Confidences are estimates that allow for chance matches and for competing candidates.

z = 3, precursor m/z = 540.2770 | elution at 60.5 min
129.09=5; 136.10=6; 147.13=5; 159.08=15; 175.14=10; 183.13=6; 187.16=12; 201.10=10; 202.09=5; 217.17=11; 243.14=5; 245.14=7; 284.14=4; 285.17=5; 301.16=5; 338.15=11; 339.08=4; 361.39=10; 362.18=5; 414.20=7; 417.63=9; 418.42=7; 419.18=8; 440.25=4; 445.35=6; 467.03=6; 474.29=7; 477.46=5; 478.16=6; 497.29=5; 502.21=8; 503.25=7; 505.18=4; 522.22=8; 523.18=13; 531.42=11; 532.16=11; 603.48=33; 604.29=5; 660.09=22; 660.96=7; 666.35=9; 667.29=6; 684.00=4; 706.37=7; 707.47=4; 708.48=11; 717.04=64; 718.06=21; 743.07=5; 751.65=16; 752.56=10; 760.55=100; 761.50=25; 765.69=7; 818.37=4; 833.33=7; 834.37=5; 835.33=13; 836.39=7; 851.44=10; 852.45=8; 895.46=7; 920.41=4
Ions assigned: 175.14 (y1+ +R), 338.15 (y2+ +Y), 417.63 (y6++), 474.29 (y7++ +L), 603.48 (y9++ +EE), 660.09 (y10++ +L), 717.04 (y11++ +N), 760.55 (y12++ +S), 187.16 (b2+ +VS), 301.16 (b3+ +N), 414.20 (b4+ +L), 284.14 (b3-NH3+), 159.08 (a2+), 136.10 (imm. Y)
Top candidate: VSNLEELPRNEYR
Chance of being right: 0.99
Alternative assignments: none in contention
Molecular formula: C69H111N21O24; Calculated monoisotopic mass: 1617.8111 Da; Bonds covered: 8 of 12; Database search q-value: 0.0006; Protein: Ferroptosis suppressor protein 1 (Aifm2, Q8BUE4); Location: 209-221; Order not shown by the fragments: P8-E11

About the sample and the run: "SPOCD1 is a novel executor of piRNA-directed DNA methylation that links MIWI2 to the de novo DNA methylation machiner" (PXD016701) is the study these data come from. Organism(s): Mus musculus. Proteins were subjected to digestion with trypsin. For these measurements the instrument was Orbitrap Fusion Lumos and fragmentation was done by HCD. Low-resolution MS/MS; allow 0.5 m/z on fragment masses.